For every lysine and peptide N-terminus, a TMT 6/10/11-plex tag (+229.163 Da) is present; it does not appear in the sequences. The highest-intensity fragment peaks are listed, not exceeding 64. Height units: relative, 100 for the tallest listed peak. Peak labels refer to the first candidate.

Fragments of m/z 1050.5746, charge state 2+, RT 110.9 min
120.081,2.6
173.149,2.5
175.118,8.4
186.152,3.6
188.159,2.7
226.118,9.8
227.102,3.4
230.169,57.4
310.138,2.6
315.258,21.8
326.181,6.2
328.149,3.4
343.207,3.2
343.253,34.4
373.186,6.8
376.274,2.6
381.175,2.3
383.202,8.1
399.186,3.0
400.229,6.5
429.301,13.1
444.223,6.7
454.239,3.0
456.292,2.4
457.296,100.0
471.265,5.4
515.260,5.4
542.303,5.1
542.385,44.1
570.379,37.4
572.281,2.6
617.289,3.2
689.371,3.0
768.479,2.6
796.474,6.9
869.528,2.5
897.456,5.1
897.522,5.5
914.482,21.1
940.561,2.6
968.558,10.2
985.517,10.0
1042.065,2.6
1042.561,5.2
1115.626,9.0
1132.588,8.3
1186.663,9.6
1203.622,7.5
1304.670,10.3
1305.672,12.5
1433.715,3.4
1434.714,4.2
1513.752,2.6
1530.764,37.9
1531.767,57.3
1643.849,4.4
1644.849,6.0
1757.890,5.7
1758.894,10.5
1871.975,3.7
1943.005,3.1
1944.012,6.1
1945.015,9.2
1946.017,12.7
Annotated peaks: 120.081 -> Imm-F, 175.118 -> y1, 226.118 -> internal PQ, 227.102 -> internal PE, 230.169 -> whole tag, 310.138 -> internal PET-H2O, 315.258 -> a1, 326.181 -> y3-NH3, 328.149 -> internal PET, 343.207 -> y3, 343.253 -> b1, 373.186 -> internal PQF, 383.202 -> y4-NH3, 399.186 -> internal PETA, 400.229 -> y4, 429.301 -> a2, 444.223 -> internal FAPQ, 454.239 -> y5-NH3, 457.296 -> b2, 471.265 -> y5, 515.260 -> internal PQFAA, 542.303 -> y6, 542.385 -> a3, 570.379 -> b3, 572.281 -> internal PQFAAG, 617.289 -> internal PETAFA, 689.371 -> y7, 768.479 -> a5, 796.474 -> b5, 869.528 -> a6, 897.456 -> y9-NH3, 897.522 -> b6, 914.482 -> y9, 940.561 -> a7, 968.558 -> b7, 985.517 -> y10, 1042.065 -> p-NH3++, 1042.561 -> p-NH3++ iso1, 1115.626 -> b8, 1132.588 -> y11, 1186.663 -> b9, 1203.622 -> y12, 1304.670 -> y13, 1305.672 -> y13 iso1, 1433.715 -> y14, 1434.714 -> y14 iso1, 1530.764 -> y15, 1531.767 -> y15 iso1, 1643.849 -> y16, 1644.849 -> y16 iso1, 1757.890 -> y17, 1758.894 -> y17 iso1
Leading candidate: LNLPETAFAPQFAAGPAR - 99%
PTMs: only the fixed ones
Error: -1.0 ppm
Intensity explained: 93%
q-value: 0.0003
From protein: GM03767p (mRpL12, Q9VSR5)
Taxon: Drosophila melanogaster
Neutral mass: 2099.135 Da
Order not fixed by the main ion series: P10-Q11, P16-A17

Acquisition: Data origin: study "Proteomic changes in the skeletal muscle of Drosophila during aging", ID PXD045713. Sample source (organism): Drosophila melanogaster. Digestion was done with trypsin. Instrument used: Orbitrap Fusion. Fragmentation used: HCD.